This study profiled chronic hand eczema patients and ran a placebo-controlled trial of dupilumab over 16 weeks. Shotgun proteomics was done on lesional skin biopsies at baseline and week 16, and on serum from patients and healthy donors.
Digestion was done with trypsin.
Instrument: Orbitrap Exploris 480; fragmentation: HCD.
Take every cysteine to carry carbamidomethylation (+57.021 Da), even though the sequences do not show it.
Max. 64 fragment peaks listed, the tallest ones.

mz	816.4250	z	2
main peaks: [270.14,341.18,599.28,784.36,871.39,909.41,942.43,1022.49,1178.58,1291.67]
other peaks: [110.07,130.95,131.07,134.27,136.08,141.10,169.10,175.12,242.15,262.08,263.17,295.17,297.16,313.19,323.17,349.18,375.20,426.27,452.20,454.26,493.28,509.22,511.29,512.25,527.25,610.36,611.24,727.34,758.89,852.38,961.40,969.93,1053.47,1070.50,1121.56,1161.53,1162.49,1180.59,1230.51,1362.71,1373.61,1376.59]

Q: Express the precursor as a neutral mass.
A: Subtract 1.00728 from the m/z and multiply the result by 2: 1630.835 Da.

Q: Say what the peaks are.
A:
175.12: y1
375.20: y3
852.38: y7
909.41: y8
1022.49: y9
1121.56: y10
1178.58: y11
1291.67: y12
1362.71: y13
169.10: b2
270.14: b3
341.18: b4
454.26: b5
511.29: b6
610.36: b7
758.89: y15-H2O^2+
323.17: b4-H2O
493.28: b6-H2O
141.10: a2
242.15: a3
313.19: a4
426.27: a5

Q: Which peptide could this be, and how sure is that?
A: {"PATAIGVIGNFTDAER": "confident"}

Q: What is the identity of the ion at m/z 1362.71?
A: The ion observed at m/z 1362.71 is y13. It represents the last 13 residues (AIGVIGNFTDAER), charge 1+.